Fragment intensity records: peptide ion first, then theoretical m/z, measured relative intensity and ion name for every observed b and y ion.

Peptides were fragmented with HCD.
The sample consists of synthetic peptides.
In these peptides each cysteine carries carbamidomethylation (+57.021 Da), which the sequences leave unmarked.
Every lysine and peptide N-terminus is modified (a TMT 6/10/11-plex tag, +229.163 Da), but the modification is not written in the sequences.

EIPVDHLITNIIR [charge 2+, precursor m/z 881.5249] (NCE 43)
[175.119 18.0] <y1>
[288.203 3.0] <y2>
[359.213 100.0] <b1>
[401.287 3.0] <y3>
[460.756 25.0] <b6^2+>
[472.297 23.0] <b2>
[515.330 3.0] <y4>
[517.298 7.0] <b7^2+>
[569.350 2.0] <b3>
[573.840 2.0] <b8^2+>
[616.378 6.0] <y5>
[668.418 4.0] <b4>
[729.462 6.0] <y6>
[783.445 30.0] <b5>
[842.546 5.0] <y7>
[920.504 5.0] <b6>
[979.605 36.0] <y8>
[1290.753 12.0] <y11>
[1403.837 3.0] <y12>

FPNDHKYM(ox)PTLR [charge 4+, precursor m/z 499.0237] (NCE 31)
[175.119 26.3] <y1>
[243.655 5.3] <y4^2+>
[377.239 31.6] <b1>
[398.705 5.3] <y6^2+>
[399.898 100.0] <b6^3+>
[420.714 42.1] <b5^2+>
[430.911 26.3] <y8^3+>
[454.252 63.1] <b7^3+>
[486.303 100.0] <y4>
[503.264 52.6] <b8^3+>
[539.619 15.8] <y11^3+>
[577.334 42.1] <y7^2+>
[588.334 15.8] <b3>
[599.343 10.5] <b6^2+>
[633.339 10.5] <y5>
[645.863 10.5] <y8^2+>
[680.874 5.3] <b7^2+>
[703.361 84.2] <b4>
[796.402 21.1] <y6>

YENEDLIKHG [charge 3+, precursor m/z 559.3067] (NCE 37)
[213.098 33.0] <y2>
[285.682 8.0] <y3^2+>
[342.224 5.0] <y4^2+>
[393.234 12.0] <b1>
[398.766 5.0] <y5^2+>
[456.279 2.0] <y6^2+>
[522.276 18.0] <b2>
[570.356 45.0] <y3>
[636.319 22.0] <b3>
[642.343 1.0] <y9^2+>
[683.440 13.0] <y4>
[732.411 37.0] <b8^2+>
[765.362 15.0] <b4>
[796.524 4.0] <y5>
[880.389 100.0] <b5>
[911.551 3.0] <y6>
[993.473 29.0] <b6>
[1106.557 9.0] <b7>

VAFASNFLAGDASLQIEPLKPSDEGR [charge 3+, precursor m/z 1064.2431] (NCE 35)
[175.119 17.0] <y1>
[232.140 25.0] <y2>
[329.239 38.0] <b1>
[361.183 100.0] <y3>
[400.276 39.0] <b2>
[476.210 13.0] <y4>
[509.280 8.0] <y7^2+>
[547.344 34.0] <b3>
[614.348 52.0] <y9^2+>
[618.381 37.0] <b4>
[660.295 70.0] <y6>
[678.870 10.0] <y10^2+>
[705.413 18.0] <b5>
[735.412 11.0] <y11^2+>
[799.441 9.0] <y12^2+>
[819.456 67.0] <b6>
[855.983 5.0] <y13^2+>
[899.499 7.0] <y14^2+>
[935.018 27.0] <y15^2+>
[966.525 60.0] <b7>
[992.531 4.0] <y16^2+>
[1017.553 10.0] <y7>
[1056.560 6.0] <y18^2+>
[1079.609 42.0] <b8>
[1150.646 36.0] <b9>
[1186.637 5.0] <y20^2+>
[1207.667 9.0] <b10>
[1227.689 72.0] <y9>
[1266.217 10.0] <b20^2+>
[1322.694 37.0] <b11>
[1356.732 32.0] <y10>
[1393.731 16.0] <b12>
[1415.773 11.0] <b23^2+>
[1431.745 8.0] <y25^2+>
[1469.816 22.0] <y11>
[1480.763 13.0] <b13>
[1508.805 8.0] <b25^2+>
[1597.875 9.0] <y12>
[1721.906 6.0] <b15>
[1964.033 6.0] <b17>

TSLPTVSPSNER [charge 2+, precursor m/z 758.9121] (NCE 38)
[175.119 68.0] <y1>
[304.162 8.0] <y2>
[331.218 43.0] <b1>
[418.250 100.0] <b2>
[493.749 2.0] <y9^2+>
[531.334 90.0] <b3>
[602.289 24.0] <y5>
[628.387 3.0] <b4>
[689.321 19.0] <y6>
[729.434 25.0] <b5>
[788.390 9.0] <y7>
[828.503 20.0] <b6>
[889.437 8.0] <y8>
[915.535 24.0] <b7>
[986.490 98.0] <y9>
[1099.574 11.0] <y10>
[1186.606 19.0] <y11>
[1342.705 10.0] <b11>

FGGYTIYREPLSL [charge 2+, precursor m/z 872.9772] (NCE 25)
[219.134 5.9] <y2>
[377.239 58.8] <b1>
[429.271 35.3] <y4>
[434.260 17.7] <b2>
[491.282 11.8] <b3>
[594.324 35.3] <b8^2+>
[654.345 23.5] <b4>
[658.845 100.0] <b9^2+>
[707.372 11.8] <b10^2+>
[714.414 11.8] <y6>
[755.393 23.5] <b5>
[763.914 64.7] <b11^2+>
[807.430 70.6] <b12^2+>
[868.477 47.1] <b6>
[877.478 17.7] <y7>
[990.562 11.8] <y8>
[1031.540 5.9] <b7>
[1091.609 17.7] <y9>
[1187.641 5.9] <b8>
[1311.694 5.9] <y11>
[1368.716 29.4] <y12>

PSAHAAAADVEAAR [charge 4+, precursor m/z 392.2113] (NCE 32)
[159.100 1.0] <y3^2+>
[175.119 26.0] <y1>
[246.156 16.0] <y2>
[311.679 12.0] <b4^2+>
[317.193 49.0] <y3>
[347.198 27.0] <b5^2+>
[382.716 46.0] <b6^2+>
[418.235 56.0] <b7^2+>
[446.236 51.0] <y4>
[453.753 21.0] <b8^2+>
[485.292 2.0] <b3>
[511.267 100.0] <b9^2+>
[545.304 4.0] <y5>
[560.801 3.0] <b10^2+>
[622.351 5.0] <b4>
[693.388 2.0] <b5>
[1021.526 1.0] <b9>

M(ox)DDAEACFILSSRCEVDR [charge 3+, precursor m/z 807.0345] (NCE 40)
[175.119 100.0] <y1>
[290.146 5.0] <y2>
[339.647 1.0] <y5^2+>
[377.206 1.0] <b1>
[389.214 14.0] <y3>
[417.698 3.0] <y6^2+>
[461.214 3.0] <y7^2+>
[492.233 2.0] <b2>
[504.730 2.0] <y8^2+>
[518.257 5.0] <y4>
[561.272 4.0] <y9^2+>
[607.260 5.0] <b3>
[617.814 2.0] <y10^2+>
[678.297 18.0] <b4>
[691.348 6.0] <y11^2+>
[771.364 3.0] <y12^2+>
[806.882 16.0] <y13^2+>
[807.339 15.0] <b5>
[871.408 4.0] <b13^2+>
[878.376 9.0] <b6>
[906.922 31.0] <y15^2+>
[964.435 15.0] <y16^2+>
[1008.453 2.0] <y8>
[1021.949 9.0] <y17^2+>
[1038.407 5.0] <b7>
[1185.475 2.0] <b8>